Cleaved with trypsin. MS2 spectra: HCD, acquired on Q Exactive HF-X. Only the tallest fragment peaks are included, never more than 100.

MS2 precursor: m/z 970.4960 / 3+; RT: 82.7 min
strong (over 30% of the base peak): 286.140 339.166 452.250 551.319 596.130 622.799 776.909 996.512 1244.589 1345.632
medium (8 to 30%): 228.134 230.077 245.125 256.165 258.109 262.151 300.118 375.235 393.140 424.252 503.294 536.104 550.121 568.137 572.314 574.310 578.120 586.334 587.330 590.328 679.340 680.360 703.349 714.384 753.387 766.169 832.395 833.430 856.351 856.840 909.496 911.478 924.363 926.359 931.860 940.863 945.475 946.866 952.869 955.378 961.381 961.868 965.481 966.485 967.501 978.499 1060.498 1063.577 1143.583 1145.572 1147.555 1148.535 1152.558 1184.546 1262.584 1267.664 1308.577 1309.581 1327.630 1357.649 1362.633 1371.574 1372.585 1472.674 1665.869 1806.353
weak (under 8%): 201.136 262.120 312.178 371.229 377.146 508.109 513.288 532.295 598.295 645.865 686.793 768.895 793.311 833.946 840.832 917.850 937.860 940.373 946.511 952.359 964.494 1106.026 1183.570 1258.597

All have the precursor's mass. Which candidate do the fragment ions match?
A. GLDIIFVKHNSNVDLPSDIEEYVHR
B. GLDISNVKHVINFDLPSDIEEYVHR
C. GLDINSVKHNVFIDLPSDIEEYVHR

The answer is B, GLDISNVKHVINFDLPSDIEEYVHR.

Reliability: 99%
Peaks accounted for: 312.18 y2 | 574.31 y4 | 703.35 y5 | 832.40 y6 | 945.48 y7 | 1060.50 y8 | 1147.56 y9 | 1244.59 y10 | 622.80 y10 2+ | 1357.65 y11 | 679.34 y11 2+ | 1472.67 y12 | 286.14 b3 | 1063.58 b10 | 532.30 b10 2+ | 645.87 b12 2+ | 776.91 b14 2+ | 1665.87 b15 | 946.51 b9-H2O | 964.49 precursor-H2O 3+ | 300.12 PSD internal | 377.15 NFD internal